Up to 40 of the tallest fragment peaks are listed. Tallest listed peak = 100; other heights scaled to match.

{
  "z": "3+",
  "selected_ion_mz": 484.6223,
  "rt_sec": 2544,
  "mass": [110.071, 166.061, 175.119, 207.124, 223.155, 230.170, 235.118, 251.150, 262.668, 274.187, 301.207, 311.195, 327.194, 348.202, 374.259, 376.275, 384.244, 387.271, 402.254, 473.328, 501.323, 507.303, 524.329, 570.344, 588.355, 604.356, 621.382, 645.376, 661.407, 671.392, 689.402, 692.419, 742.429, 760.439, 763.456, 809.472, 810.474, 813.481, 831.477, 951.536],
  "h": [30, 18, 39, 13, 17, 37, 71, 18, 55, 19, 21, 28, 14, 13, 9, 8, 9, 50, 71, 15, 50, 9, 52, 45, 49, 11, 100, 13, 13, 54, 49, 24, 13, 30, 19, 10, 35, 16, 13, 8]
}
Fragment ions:
y1: 175.119
y2: 274.187
y3: 387.271
y4: 524.329
y4^2: 262.668
y5: 621.382
y5^2: 311.195
y6: 692.419
y7: 763.456
y9: 951.536
b1: 301.207
b2: 402.254
b3: 501.323
b4: 588.355
b5: 689.402
b6: 760.439
b7: 831.477
y4-NH3: 507.303
y5-NH3: 604.356
b2-H2O: 384.244
b4-H2O: 570.344
b5-H2O: 671.392
b6-H2O: 742.429
a2: 374.259
a3: 473.328
a5: 661.407
PH-CO internal: 207.124
HI-CO internal: 223.155
PH internal: 235.118
HI internal: 251.150
PHI internal: 348.202
immonium H: 110.071
tag ion: 230.170
Rank 1: (tmt)-ATVSTAAPHIVR
Est. probability: 99%
Elemental formula: C61[13C]4H111N18[15N]O18
Monoisotopic mass: 1450.8459 Da
Precursor mass error: -0.6 ppm
Bonds covered: 11 of 11
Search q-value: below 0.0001
From protein: Acinus, isoform A (Acn, Q9VJ12)
Position in protein: 423-434
Precursor neutral mass: 1450.845 Da
Order taken from the database: none

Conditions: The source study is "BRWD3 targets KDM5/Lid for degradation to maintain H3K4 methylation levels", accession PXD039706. The sample comes from Drosophila melanogaster. Sample details: material: embryos; time: 18-24 h after egg laying; extract: anti-HA immunoprecipitation; mixed conditions: BRWD3-HA IP and Oregon-R control IP, 3 replicates each. The digesting enzyme was trypsin. Instrument: Orbitrap Fusion (fragmentation by HCD).